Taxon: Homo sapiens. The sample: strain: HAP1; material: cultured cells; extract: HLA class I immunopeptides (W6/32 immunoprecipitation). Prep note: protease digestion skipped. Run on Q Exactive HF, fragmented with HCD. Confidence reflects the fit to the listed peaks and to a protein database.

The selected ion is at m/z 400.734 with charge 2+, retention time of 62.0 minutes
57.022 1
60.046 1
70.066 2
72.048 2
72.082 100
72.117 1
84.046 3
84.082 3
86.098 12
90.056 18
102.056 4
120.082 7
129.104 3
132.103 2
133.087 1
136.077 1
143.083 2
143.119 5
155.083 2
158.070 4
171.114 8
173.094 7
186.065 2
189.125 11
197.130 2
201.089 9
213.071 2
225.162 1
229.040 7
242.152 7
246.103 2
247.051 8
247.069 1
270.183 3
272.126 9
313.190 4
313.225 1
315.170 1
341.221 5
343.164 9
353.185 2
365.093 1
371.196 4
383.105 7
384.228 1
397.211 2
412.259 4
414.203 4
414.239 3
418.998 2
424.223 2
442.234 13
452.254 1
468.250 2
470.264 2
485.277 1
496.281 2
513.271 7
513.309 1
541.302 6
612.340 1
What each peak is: 72.08 imm V, 90.06 y(1), 442.23 b(5), 189.13 y(2), 343.16 b(4), 272.13 b(3), 201.09 b(2), 171.11 y(2)-H2O, 173.09 a(2), 242.15 y(3)-H2O, 541.30 b(6), 341.22 y(4)-H2O, 102.06 imm E, 371.20 int. EAAV, 270.18 int. AVV, 84.05 imm E-H2O, 414.24 a(5), 143.08 int. AA, 424.22 b(5)-H2O, 315.17 a(4), 612.34 b(7), 513.31 a(6)
Peptide candidates:
1) AEAAVVAVA (confidence 80%)
2) AEVAAAVVA (confidence 10%)
3) ALGVAEAVA (confidence 5%)
More than one peptide fits the precursor and some of the fragments.
Observed mass: 799.453 Da